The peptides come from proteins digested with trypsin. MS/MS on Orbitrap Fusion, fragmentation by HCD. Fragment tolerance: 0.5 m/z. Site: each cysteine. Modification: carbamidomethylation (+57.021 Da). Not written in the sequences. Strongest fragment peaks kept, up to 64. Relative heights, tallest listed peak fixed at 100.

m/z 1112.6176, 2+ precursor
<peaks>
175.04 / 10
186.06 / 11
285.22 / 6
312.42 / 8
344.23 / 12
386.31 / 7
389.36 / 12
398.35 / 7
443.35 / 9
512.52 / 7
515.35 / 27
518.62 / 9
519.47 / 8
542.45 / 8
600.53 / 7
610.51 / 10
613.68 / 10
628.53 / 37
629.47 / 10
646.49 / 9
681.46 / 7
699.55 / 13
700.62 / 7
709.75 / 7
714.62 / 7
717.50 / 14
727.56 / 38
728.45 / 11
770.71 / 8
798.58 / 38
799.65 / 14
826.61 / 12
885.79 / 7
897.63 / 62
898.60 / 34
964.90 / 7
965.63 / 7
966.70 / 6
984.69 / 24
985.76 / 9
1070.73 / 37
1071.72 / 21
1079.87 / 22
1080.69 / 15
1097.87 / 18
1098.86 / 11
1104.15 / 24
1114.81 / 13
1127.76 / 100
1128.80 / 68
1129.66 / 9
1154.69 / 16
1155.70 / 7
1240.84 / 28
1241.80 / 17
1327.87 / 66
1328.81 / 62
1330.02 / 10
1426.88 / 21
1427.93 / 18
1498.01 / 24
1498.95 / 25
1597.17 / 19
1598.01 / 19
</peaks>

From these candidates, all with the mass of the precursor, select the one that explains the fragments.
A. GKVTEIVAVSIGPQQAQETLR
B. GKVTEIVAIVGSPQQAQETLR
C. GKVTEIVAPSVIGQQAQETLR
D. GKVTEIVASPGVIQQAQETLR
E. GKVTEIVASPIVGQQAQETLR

A, which is GKVTEIVAVSIGPQQAQETLR.

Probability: 99%
What each peak is: 285.22 [b3], 386.31 [b4], 389.36 [y3], 515.35 [b5], 518.62 [y4], 600.53 [a6], 610.51 [b6-H2O], 628.53 [b6], 646.49 [y5], 699.55 [a7 or y6-H2O], 709.75 [b7-H2O], 717.50 [y6], 727.56 [b7], 728.45 [b7 iso1], 770.71 [a8], 798.58 [b8], 799.65 [b8 iso1], 897.63 [b9], 898.60 [b9 iso1], 984.69 [b10], 985.76 [b10 iso1], 1070.73 [y9], 1071.72 [y9 iso1], 1079.87 [b11-H2O], 1080.69 [b11-H2O iso1], 1097.87 [b11], 1098.86 [b11 iso1], 1127.76 [y10], 1128.80 [y10 iso1], 1154.69 [b12], 1155.70 [b12 iso1], 1240.84 [y11], 1241.80 [y11 iso1], 1327.87 [y12], 1328.81 [y12 iso1], 1426.88 [y13], 1427.93 [y13 iso1], 1498.01 [y14], 1498.95 [y14 iso1], 1597.17 [y15], 1598.01 [y15 iso1]